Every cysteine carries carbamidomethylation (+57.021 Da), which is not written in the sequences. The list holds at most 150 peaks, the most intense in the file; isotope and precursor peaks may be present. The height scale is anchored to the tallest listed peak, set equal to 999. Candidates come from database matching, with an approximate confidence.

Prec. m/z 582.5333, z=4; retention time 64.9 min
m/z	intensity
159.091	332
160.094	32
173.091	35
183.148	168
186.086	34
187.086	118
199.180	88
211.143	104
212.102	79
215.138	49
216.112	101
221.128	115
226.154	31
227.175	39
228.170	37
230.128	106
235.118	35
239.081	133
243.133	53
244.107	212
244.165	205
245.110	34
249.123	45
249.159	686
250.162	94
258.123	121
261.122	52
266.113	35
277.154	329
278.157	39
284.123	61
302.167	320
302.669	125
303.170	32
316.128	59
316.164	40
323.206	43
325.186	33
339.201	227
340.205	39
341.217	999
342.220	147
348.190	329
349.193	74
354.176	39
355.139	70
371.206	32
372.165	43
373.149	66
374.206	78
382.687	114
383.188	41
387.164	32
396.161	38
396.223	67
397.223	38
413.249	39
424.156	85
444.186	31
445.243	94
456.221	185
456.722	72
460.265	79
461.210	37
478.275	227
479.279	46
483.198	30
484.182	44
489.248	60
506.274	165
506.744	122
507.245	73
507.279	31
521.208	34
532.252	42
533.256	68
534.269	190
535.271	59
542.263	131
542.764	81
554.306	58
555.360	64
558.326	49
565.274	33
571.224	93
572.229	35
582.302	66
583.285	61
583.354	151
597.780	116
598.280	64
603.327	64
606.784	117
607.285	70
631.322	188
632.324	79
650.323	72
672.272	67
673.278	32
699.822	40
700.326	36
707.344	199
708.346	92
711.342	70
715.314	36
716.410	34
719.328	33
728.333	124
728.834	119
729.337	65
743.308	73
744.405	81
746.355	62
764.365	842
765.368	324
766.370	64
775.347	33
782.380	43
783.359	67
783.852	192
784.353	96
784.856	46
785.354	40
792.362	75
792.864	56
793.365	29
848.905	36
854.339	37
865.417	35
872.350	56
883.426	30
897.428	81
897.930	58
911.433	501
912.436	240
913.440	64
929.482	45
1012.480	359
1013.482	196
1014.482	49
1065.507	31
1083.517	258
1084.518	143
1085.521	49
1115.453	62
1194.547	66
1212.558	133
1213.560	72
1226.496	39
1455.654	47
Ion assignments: imm. W at 159.091, imm. W iso1 at 160.094, AT internal at 173.091, PL-CO internal at 183.148, QG internal at 186.086, PL internal at 211.143, GW-CO internal at 216.112, TF-CO internal at 221.128, y2-H2O+ at 226.154, AW-CO internal at 230.128, HP internal at 235.118, GW internal at 244.107, y2+ at 244.165, GW internal iso1 at 245.110, TF internal at 249.123, a2+ at 249.159, a2+ iso1 at 250.162, AW internal at 258.123, b2+ at 277.154, b2+ iso1 at 278.157, WQ(+0.98) internal at 316.128, y3-H2O+ at 323.206, PLQ internal at 339.201, PLQ internal iso1 at 340.205, y3+ at 341.217, y3+ iso1 at 342.220, b3+ at 348.190, b3+ iso1 at 349.193, y7++ at 354.176, IAW internal at 371.206, QGW internal at 372.165, GWQ(+0.98) internal at 373.149, y8++ at 382.687, y8++ iso1 at 383.188, WQ(+0.98)A internal at 387.164, PLQG internal at 396.223, WPL internal at 397.223, GWQ(+0.98)A internal at 444.186, y9++ at 456.221, y9++ iso1 at 456.722, y4-H2O+ at 460.265, y4+ at 478.275, y4+ iso1 at 479.279, a4+ at 506.274, y10++ at 506.744, y10++ iso1 at 507.245, a4+ iso1 at 507.279, y11-H2O++ at 533.256, b4+ at 534.269, b4+ iso1 at 535.271, y11++ at 542.263, y11++ iso1 at 542.764, PLQGW internal at 582.302, y12-H2O++ at 597.780, y12-H2O++ iso1 at 598.280, a5+ at 603.327, y12++ at 606.784, y12++ iso1 at 607.285, b5+ at 631.322, b5+ iso1 at 632.324, y6+ at 650.323, y13++ at 699.822, y13++ iso1 at 700.326, y7+ at 707.344, y7+ iso1 at 708.346, PLQGWQ(+0.98) internal at 711.342, a6+ at 716.410, y14-H2O++ at 719.328, y14++ at 728.333, y14++ iso1 at 728.834, y14++ iso2 at 729.337, b6+ at 744.405, y8-H2O+ at 746.355, y8+ at 764.365, y8+ iso1 at 765.368, y8+ iso2 at 766.370, y15-H2O++ at 783.359, y15-NH3++ at 783.852, y15-NH3++ iso1 at 784.353, y15-NH3++ iso2 at 784.856, y15-NH3++ iso3 at 785.354, y15++ at 792.362, y15++ iso1 at 792.864, y15++ iso2 at 793.365, y16++ at 848.905, y17++ at 897.428, y17++ iso1 at 897.930, y9+ at 911.433, y9+ iso1 at 912.436, y9+ iso2 at 913.440, b8+ at 929.482, y10+ at 1012.480, y10+ iso1 at 1013.482, y10+ iso2 at 1014.482, y11-H2O+ at 1065.507, y11+ at 1083.517, y11+ iso1 at 1084.518, y11+ iso2 at 1085.521, y12-H2O+ at 1194.547, y12+ at 1212.558, y12+ iso1 at 1213.560, y14+ at 1455.654
Plausible peptides:
1. YIAWPLQGWQ(+0.98)ATFGGGDHPPK | 0.99
PTMs: deamidation on Q10
Chemical formula: C111H151N27O29
Calculated mass: 2326.1171 Da
Explained intensity: 81%
Protein match: Glutathione S-transferase class-mu 26 kDa isozyme (P08515)
Precursor neutral mass: 2326.104 Da

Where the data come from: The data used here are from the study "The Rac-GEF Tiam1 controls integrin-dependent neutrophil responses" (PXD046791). Taxon: Mus musculus. Experimental condition: material: neutrophils; treatment: fMLP; bait GST-Rac1-G15A; extract: GST-Rac1-G15A pull-down, high-pH reversed-phase fractions. The digest was prepared with trypsin. The spectra come from Orbitrap Fusion Lumos, and fragmentation was by HCD.